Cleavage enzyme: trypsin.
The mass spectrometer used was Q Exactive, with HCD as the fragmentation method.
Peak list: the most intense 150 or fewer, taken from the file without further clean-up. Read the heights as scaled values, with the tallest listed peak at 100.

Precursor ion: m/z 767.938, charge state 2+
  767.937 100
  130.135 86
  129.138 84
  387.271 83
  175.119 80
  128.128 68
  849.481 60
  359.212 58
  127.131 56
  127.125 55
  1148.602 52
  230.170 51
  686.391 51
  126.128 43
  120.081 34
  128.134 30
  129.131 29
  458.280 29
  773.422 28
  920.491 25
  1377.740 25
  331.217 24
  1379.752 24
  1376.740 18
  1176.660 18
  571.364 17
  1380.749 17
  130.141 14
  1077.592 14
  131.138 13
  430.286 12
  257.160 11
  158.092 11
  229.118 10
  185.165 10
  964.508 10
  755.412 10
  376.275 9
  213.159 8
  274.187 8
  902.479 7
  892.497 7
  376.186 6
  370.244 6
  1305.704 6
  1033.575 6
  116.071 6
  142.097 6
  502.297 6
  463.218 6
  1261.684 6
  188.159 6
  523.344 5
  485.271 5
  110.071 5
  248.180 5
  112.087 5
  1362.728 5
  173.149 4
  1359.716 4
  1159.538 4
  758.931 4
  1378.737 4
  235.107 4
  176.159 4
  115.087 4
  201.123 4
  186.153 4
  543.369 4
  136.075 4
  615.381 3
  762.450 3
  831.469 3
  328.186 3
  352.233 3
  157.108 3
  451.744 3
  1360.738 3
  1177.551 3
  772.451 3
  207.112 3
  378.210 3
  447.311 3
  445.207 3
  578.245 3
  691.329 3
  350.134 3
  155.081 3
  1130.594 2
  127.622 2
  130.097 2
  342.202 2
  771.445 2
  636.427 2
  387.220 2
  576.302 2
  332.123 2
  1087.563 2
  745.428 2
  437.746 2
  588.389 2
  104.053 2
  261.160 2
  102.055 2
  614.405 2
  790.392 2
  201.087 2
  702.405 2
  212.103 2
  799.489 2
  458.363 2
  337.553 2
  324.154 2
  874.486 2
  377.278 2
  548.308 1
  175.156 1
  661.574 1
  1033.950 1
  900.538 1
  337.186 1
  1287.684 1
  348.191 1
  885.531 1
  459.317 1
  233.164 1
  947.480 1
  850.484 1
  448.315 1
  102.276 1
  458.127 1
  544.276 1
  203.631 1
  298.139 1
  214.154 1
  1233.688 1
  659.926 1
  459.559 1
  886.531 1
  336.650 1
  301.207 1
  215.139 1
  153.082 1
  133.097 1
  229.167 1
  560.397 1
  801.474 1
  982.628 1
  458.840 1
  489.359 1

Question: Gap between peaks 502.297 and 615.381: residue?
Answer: The residue mass of leucine or isoleucine (L/I) is 113.084, which matches the gap of 113.084.

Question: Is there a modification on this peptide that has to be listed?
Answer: Yes. Reportable: a TMT 6/10/11-plex tag on the N-terminus.

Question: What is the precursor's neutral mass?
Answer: From (m/z − 1.00728) × 2 we get 1533.861 Da.

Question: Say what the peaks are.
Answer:
* 175.119 = y1 +R
* 274.187 = y2 +V
* 387.271 = y3 +L
* 502.297 = y4 +D
* 615.381 = y5 +L
* 762.450 = y6 +F
* 849.481 = y7 +S
* 964.508 = y8 +D
* 1077.592 = y9 +L
* 1176.660 = y10 +V
* 359.212 = b1 +[+229.1629]-E
* 458.280 = b2 +V
* 571.364 = b3 +L
* 686.391 = b4 +D
* 773.422 = b5 +S
* 920.491 = b6 +F
* 1033.575 = b7 +L
* 1148.602 = b8 +D
* 1261.684 = b9 +L
* 157.108 = y1-H2O
* 158.092 = y1-NH3
* 257.160 = y2-NH3
* 370.244 = y3-NH3
* 485.271 = y4-NH3
* 745.428 = y6-NH3
* 831.469 = y7-H2O
* 947.480 = y8-NH3
* 755.412 = b5-H2O
* 902.479 = b6-H2O
* 1130.594 = b8-H2O
* 331.217 = a1
* 430.286 = a2
* 543.369 = a3
* 892.497 = a6
* 1233.688 = a9
* 758.931 = prec-H2O++
* 767.937 = prec++
* 185.165 = internal VL-CO
* 201.123 = internal LD-CO
* 207.112 = internal SF-CO
* 213.159 = internal VL
* 229.118 = internal LD
* 233.164 = internal FL-CO
* 235.107 = internal SF
* 261.160 = internal FL
* 328.186 = internal VLD
* 332.123 = internal DSF-H2O
* 342.202 = internal LDL
* 348.191 = internal SFL
* 350.134 = internal DSF
* 376.186 = internal FLD
* 463.218 = internal LDSF
* 102.055 = immonium E
* 112.087 = immonium R-NH3
* 120.081 = immonium F
* 230.170 = intact tag
* 126.128 = reporter
* 127.125 = reporter
* 127.131 = reporter
* 128.128 = reporter
* 128.134 = reporter
* 129.131 = reporter
* 129.138 = reporter
* 130.135 = reporter
* 130.141 = reporter
* 131.138 = reporter
* 850.484 = y7 isotope

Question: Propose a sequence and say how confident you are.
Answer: [+229.1629]-EVLDSFLDLVR 0.99

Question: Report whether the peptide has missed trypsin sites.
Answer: No, none.

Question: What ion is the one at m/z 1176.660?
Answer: m/z 1176.660 corresponds to y10, i.e. the last 10 residues (VLDSFLDLVR), charge 1+.

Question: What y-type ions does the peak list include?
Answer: y1, y2, y3, y4, y5, y6, y7, y8, y9 and y10.

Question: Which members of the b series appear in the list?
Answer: b1, b2, b3, b4, b5, b6, b7, b8 and b9.